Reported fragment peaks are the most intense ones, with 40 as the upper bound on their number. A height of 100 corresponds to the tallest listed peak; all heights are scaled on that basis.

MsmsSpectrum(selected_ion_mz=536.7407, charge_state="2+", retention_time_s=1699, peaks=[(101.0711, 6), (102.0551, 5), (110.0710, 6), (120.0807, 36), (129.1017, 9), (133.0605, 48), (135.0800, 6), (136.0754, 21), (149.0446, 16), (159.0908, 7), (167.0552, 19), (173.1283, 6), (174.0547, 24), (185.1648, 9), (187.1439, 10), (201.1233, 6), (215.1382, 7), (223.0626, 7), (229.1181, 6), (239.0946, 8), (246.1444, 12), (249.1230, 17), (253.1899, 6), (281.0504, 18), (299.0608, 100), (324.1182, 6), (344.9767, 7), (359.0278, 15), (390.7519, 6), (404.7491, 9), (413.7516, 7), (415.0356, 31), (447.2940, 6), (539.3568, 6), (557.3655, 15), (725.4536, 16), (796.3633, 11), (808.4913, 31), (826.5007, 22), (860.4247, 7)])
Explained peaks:
imm. Q	101.0711
imm. E	102.0551
imm. F	120.0807
y1-H2O	129.1017
imm. Y	136.0754
imm. W	159.0908
a2	249.1230
y6	796.3633
Sequence: FEWQDGYK, 0.50

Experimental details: Organism of origin: Arabidopsis thaliana. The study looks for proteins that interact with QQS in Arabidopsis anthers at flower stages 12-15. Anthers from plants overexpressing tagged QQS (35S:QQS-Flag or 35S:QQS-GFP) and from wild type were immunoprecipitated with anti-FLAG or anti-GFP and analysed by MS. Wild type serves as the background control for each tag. Proteolysis was carried out with trypsin. How were the spectra acquired? On LTQ, using HCD.